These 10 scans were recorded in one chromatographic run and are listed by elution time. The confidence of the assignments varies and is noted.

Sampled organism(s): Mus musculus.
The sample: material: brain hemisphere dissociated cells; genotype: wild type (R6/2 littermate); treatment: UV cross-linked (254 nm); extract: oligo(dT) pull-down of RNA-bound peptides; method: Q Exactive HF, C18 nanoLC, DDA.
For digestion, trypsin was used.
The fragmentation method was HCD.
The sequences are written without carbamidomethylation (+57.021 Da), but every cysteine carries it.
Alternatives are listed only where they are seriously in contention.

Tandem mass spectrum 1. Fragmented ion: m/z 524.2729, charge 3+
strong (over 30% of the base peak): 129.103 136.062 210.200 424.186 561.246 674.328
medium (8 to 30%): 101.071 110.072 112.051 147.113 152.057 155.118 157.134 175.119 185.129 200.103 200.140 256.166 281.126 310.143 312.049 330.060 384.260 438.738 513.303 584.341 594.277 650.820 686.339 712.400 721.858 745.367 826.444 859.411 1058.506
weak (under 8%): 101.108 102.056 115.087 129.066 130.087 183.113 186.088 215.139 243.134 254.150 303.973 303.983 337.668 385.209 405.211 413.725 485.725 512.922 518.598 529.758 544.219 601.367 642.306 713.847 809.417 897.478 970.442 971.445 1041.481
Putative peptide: KAALEAQNALHNM[+31.9898]K, probability 90%
Formula: C65H111N21O22S | Explained intensity: 73% | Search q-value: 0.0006 | From protein: CUGBP Elav-like family member 1 (Celf1, P28659) | Protein's organism: Mus musculus
Explained peaks: 147.113 [y1], 310.143 [y2], 424.186 [y3], 561.246 [y4], 281.126 [y4^2], 674.328 [y5], 337.668 [y5^2], 745.367 [y6], 859.411 [y7], 1058.506 [y9], 529.758 [y9^2], 594.277 [y10^2], 650.820 [y11^2], 686.339 [y12^2], 721.858 [y13^2], 200.140 [b2], 384.260 [b4], 513.303 [b5], 584.341 [b6], 712.400 [b7], 826.444 [b8], 413.725 [b8^2], 897.478 [b9], 129.103 [y1-H2O], 130.087 [y1-NH3], 544.219 [y4-NH3], 970.442 [y8-NH3], 485.725 [y8-NH3^2], 1041.481 [y9-NH3], 642.306 [y11-NH3^2], 183.113 [b2-NH3], 254.150 [b3-NH3], 809.417 [b8-NH3], 405.211 [b8-NH3^2], 101.108 [a1], 518.598 [precursor-NH3^3], 157.134 [int. AL-CO], 185.129 [int. AL], 186.088 [int. NA], 200.103 [int. AQ], 215.139 [int. LE-CO], 243.134 [int. LE], 256.166 [int. AAL], 385.209 [int. AALE], 101.071 [imm(Q)], 102.056 [imm(E)], 110.072 [imm(H)], 971.445 [y8-NH3+i]

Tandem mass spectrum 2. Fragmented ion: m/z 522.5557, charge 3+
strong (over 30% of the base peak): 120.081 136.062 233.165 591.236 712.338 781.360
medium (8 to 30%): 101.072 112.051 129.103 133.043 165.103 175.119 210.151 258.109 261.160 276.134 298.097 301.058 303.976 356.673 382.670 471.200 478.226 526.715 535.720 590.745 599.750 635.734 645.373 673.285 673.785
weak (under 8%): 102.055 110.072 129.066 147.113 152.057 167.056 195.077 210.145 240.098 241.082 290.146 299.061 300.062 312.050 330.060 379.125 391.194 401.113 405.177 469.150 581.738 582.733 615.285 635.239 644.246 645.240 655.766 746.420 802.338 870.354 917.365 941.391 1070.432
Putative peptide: no confident match

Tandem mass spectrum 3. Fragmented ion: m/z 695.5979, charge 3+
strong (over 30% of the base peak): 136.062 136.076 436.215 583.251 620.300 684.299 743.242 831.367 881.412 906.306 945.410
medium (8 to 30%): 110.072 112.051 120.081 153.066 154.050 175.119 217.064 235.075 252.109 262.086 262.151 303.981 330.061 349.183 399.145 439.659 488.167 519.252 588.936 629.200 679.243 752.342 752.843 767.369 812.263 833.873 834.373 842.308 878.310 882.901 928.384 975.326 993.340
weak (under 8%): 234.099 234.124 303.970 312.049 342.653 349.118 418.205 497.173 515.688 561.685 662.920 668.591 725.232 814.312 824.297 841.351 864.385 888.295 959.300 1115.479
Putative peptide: GGHM[+15.9949]DDGGYSM[+31.9898]NFTMSSSR, probability 50%; alternatively GGHM[+15.9949]DDGGYSMNFTM[+31.9898]SSSR, probability 35%
The peaks do not settle the modification site.
From protein: RNA-binding motif protein, X chromosome (Rbmx, Q9WV02) | Protein's organism: Mus musculus
Explained peaks (top candidate): 175.119 [y1], 262.151 [y2], 349.183 [y3], 436.215 [y4], 252.109 [b3], 399.145 [b4], 629.200 [b6], 743.242 [b8], 906.306 [b9], 993.340 [b10], 497.173 [b10^2], 418.205 [y4-H2O], 234.099 [b3-H2O], 679.243 [b8-CH4SO], 725.232 [b8-H2O], 842.308 [b9-CH4SO], 888.295 [b9-H2O], 975.326 [b10-H2O], 488.167 [b10-H2O^2], 878.310 [a9], 110.072 [imm(H)], 120.081 [imm(F)], 136.076 [imm(Y)]

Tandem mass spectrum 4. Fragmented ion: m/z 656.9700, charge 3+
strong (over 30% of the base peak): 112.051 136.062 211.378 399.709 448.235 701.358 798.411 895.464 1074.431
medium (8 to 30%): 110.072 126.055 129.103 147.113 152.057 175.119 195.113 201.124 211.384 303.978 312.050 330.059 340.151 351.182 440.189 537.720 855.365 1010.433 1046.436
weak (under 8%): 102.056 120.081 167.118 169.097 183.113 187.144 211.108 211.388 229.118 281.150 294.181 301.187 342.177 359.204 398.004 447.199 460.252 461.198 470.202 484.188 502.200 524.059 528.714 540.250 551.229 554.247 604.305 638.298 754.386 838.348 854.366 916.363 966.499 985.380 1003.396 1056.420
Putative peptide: GTGSHPW[+31.9898]TM[+15.9949]APPPGSTPSR, probability 85%
Formula: C83H125N25O29S | Explained intensity: 58% | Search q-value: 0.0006 | From protein: RNA-binding protein Musashi homolog 1 (Msi1, Q61474) | Protein's organism: Mus musculus
Explained peaks: 175.119 [y1], 359.204 [y3], 460.252 [y4], 604.305 [y6], 701.358 [y7], 351.182 [y7^2], 798.411 [y8], 399.709 [y8^2], 895.464 [y9], 448.235 [y9^2], 966.499 [y10], 440.189 [b5], 1003.396 [b9], 502.200 [b9^2], 1074.431 [b10], 537.720 [b10^2], 342.177 [y3-NH3], 838.348 [b8-H2O], 985.380 [b9-H2O], 1010.433 [b10-CH4SO], 1056.420 [b10-H2O], 528.714 [b10-H2O^2], 1046.436 [a10], 167.118 [int. PP-CO], 169.097 [int. AP], 195.113 [int. PP], 110.072 [imm(H)]

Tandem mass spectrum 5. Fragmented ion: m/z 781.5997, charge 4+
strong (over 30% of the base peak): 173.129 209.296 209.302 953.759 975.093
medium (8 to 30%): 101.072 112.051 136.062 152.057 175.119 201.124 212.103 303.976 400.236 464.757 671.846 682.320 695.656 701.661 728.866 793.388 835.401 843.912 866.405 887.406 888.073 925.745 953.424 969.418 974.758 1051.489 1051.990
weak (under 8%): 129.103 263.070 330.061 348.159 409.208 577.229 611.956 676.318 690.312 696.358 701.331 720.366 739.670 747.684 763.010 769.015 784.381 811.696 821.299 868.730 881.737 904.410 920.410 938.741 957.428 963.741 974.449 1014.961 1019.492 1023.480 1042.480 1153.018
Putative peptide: TVMDGALESDGPN[+0.9840]M[+15.9949]TENGLEDESRPQRR via the M+2 peak, probability 60%; alternatively TVMDGALESDGPNM[+15.9949]TENGLEDESRPQRR via the M+3 peak, probability 25%
The extra dalton could be deamidation or an isotope peak.
From protein: RNA-binding protein FXR2 (Fxr2, Q9WVR4) | Protein's organism: Mus musculus
Explained peaks (top candidate): 175.119 [y1], 400.236 [y6^2], 464.757 [y7^2], 671.846 [y11^2], 728.866 [y12^2], 793.388 [y13^2], 843.912 [y14^2], 611.956 [y15^3], 1023.480 [y17^2], 1051.990 [y18^2], 701.661 [y18^3], 1153.018 [y20^2], 769.015 [y20^3], 201.124 [b2], 904.410 [b9], 784.381 [y13-H2O^2], 835.401 [y14-NH3^2], 1014.961 [y17-NH3^2], 173.129 [a2], 263.070 [int. N[+0.9840]M[+15.9949]], 101.072 [imm(Q)]

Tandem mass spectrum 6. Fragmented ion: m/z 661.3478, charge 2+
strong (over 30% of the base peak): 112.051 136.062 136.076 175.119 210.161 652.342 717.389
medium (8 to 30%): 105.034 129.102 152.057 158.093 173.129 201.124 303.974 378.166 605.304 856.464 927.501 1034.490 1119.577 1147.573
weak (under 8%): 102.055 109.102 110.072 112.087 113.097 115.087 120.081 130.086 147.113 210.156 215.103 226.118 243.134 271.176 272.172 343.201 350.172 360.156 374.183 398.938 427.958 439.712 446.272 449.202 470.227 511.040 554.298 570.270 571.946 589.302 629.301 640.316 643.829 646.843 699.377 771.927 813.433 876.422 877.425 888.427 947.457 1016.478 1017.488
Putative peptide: [+27.9949]-VSYARPSSASIR, probability 85%
Formula: C56H92N18O19 | Explained intensity: 56% | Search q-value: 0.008
Explained peaks: 175.119 [y1], 446.272 [y4], 717.389 [y7], 554.298 [y10^2], 215.103 [b2], 378.166 [b3], 449.202 [b4], 605.304 [b5], 876.422 [b8], 947.457 [b9], 1034.490 [b10], 1147.573 [b11], 158.093 [y1-NH3], 271.176 [y2-NH3], 699.377 [y7-H2O], 856.464 [y8-NH3], 927.501 [y9-NH3], 589.302 [y11-NH3^2], 360.156 [b3-H2O], 1016.478 [b10-H2O], 350.172 [a3], 1119.577 [a11], 652.342 [precursor-H2O^2], 173.129 [int. SI-CO], 201.124 [int. SI], 112.087 [imm(R-NH3)], 136.076 [imm(Y)], 877.425 [b8+i], 1017.488 [b10-H2O+i]

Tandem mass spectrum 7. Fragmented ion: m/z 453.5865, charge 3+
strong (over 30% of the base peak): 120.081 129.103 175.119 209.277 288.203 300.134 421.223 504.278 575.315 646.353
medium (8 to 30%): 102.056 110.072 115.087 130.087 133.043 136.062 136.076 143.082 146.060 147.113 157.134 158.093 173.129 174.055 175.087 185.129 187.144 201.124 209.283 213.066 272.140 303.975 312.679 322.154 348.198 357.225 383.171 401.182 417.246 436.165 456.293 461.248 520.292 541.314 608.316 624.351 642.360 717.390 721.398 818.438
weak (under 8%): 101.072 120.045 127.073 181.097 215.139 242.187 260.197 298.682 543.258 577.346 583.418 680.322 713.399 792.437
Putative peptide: KIPW[+15.9949]TAAASELR, probability 45%; alternatively KIP[+15.9949]WTAAASELR, probability 25%
The peaks do not settle the modification site.
Explained peaks (top candidate): 175.119 [y1], 288.203 [y2], 417.246 [y3], 504.278 [y4], 575.315 [y5], 646.353 [y6], 717.390 [y7], 818.438 [y8], 242.187 [b2], 541.314 [b4], 642.360 [b5], 713.399 [b6], 158.093 [y1-NH3], 624.351 [b5-H2O], 312.679 [b5-H2O^2], 348.198 [b6-H2O^2], 383.171 [int. PW[+15.9949]T-H2O], 401.182 [int. PW[+15.9949]T], 543.258 [int. PW[+15.9949]TAA], 102.056 [imm(E)]

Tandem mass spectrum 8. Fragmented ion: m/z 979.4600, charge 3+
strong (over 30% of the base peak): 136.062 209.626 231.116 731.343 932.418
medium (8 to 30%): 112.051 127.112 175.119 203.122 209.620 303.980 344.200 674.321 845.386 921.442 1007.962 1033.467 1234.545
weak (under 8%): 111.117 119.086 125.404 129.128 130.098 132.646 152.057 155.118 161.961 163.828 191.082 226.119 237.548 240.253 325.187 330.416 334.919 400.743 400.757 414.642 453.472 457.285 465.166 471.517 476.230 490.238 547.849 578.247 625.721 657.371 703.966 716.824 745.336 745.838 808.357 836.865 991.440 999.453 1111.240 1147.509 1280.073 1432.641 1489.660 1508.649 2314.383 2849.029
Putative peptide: VMIISTM[+15.9949]EPQVSNGPTSNTSNGPSSNNR via the M+1 peak, probability 99%
Formula: C117H195N37O47S2 | Explained intensity: 51% | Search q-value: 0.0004 | From protein: Isoform 3 of ELAV-like protein 4 (Elavl4, Q61701-4) | Protein's organism: Mus musculus
Explained peaks: 175.119 [y1], 490.238 [y4], 674.321 [y6], 731.343 [y7], 845.386 [y8], 932.418 [y9], 1033.467 [y10], 1147.509 [y11], 1234.545 [y12], 1432.641 [y14], 716.824 [y14^2], 1489.660 [y15], 745.336 [y15^2], 1007.962 [y20^2], 231.116 [b2], 344.200 [b3], 457.285 [b4], 921.442 [b8], 836.865 [y17-H2O^2], 999.453 [y20-NH3^2], 203.122 [a2], 226.119 [int. PQ], 325.187 [int. PQV], 465.166 [int. STM[+15.9949]E], 745.838 [y15^2+i]

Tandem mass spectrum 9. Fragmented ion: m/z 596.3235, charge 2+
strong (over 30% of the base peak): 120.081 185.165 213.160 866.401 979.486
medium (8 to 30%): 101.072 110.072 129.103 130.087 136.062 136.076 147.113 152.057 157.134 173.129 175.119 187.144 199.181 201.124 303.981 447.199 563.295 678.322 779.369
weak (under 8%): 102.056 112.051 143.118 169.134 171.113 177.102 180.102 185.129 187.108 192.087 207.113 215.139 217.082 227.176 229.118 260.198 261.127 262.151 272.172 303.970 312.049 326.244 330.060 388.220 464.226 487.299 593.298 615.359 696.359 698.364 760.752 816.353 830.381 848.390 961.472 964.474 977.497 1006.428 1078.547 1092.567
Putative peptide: VLISTDVW[+31.9898]AR, probability 90%
Formula: C53H86N14O17 | Explained intensity: 55% | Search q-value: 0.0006
Explained peaks: 175.119 [y1], 464.226 [y3], 563.295 [y4], 678.322 [y5], 779.369 [y6], 866.401 [y7], 979.486 [y8], 1092.567 [y9], 213.160 [b2], 326.244 [b3], 447.199 [y3-NH3], 848.390 [y7-H2O], 961.472 [y8-H2O], 185.165 [a2], 173.129 [int. IS-CO], 199.181 [int. LI-CO], 201.124 [int. IS], 217.082 [int. TD], 227.176 [int. LI]

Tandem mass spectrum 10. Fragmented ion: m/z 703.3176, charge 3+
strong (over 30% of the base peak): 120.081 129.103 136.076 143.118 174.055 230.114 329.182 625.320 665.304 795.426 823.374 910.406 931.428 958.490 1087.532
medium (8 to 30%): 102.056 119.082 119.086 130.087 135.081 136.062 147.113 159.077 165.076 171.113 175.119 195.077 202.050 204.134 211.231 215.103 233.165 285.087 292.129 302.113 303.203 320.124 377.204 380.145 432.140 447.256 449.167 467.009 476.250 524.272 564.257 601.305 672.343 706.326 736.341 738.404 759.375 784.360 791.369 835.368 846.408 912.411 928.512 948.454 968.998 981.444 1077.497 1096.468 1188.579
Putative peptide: TQVFSFSDVDASSATNM[+15.9949]QR via the M+1 peak, probability 99%
Formula: C87H135N25O34S | Explained intensity: 32% | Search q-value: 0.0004
Explained peaks: 175.119 [y1], 564.257 [y4], 665.304 [y5], 736.341 [y6], 823.374 [y7], 910.406 [y8], 981.444 [y9], 1096.468 [y10], 230.114 [b2], 329.182 [b3], 476.250 [b4], 912.411 [b8], 601.305 [y5-CH4SO], 672.343 [y6-CH4SO], 759.375 [y7-CH4SO], 846.408 [y8-CH4SO], 120.081 [imm(F)]